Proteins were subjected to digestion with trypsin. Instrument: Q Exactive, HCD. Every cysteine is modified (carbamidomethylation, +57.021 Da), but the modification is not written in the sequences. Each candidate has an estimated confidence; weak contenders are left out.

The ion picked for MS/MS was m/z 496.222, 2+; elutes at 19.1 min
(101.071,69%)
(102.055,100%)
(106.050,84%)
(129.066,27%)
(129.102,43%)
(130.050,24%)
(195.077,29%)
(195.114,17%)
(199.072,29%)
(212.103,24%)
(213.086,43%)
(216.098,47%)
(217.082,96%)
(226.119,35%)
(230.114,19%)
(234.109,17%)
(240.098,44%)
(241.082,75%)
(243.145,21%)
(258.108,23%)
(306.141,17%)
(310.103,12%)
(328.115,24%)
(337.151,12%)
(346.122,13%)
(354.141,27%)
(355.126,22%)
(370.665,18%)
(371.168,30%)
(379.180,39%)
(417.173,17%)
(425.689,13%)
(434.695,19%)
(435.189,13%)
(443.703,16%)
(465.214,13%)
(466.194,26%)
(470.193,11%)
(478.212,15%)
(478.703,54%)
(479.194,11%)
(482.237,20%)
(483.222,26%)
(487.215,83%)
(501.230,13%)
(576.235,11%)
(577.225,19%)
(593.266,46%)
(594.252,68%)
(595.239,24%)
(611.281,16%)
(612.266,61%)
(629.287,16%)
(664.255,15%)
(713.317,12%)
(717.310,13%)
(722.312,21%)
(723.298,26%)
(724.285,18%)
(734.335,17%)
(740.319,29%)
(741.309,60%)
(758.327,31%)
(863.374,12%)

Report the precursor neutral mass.
Applying (m/z − 1.00728) × 2 yields 990.429 Da.

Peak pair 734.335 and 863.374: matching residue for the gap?
The interval measures 129.039 and matches glutamate (E), residue mass 129.043.

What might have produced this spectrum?
QENKEEQS (almost certain, 98%)

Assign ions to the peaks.
y1+ (106.050), y2+ (234.109), y6+ (734.335), y7+ (863.374), b2+ (258.108), b5+ (629.287), b6+ (758.327), b7++ (443.703), y2-H2O+ (216.098), y2-NH3+ (217.082), y3-NH3+ (346.122), y6-NH3+ (717.310), b2-H2O+ (240.098), b2-NH3+ (241.082), b3-H2O+ (354.141), b3-NH3+ (355.126), b4-H2O+ (482.237), b4-NH3+ (483.222), b5-H2O+ (611.281), b5-NH3+ (612.266), b5-H2O++ (306.141), b6-H2O+ (740.319), b6-NH3+ (741.309), b6-H2O++ (370.665), b7-H2O++ (434.695), b7-NH3++ (435.189), a1+ (101.071), a2+ (230.114), parent-H2O++ (487.215), int NK (243.145), int ENKE (501.230), E immonium (102.055)

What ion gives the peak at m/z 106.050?
m/z 106.050 is identified as y1+, representing the last residue (S), charge 1+.

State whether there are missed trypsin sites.
Uncut after K4; total 1.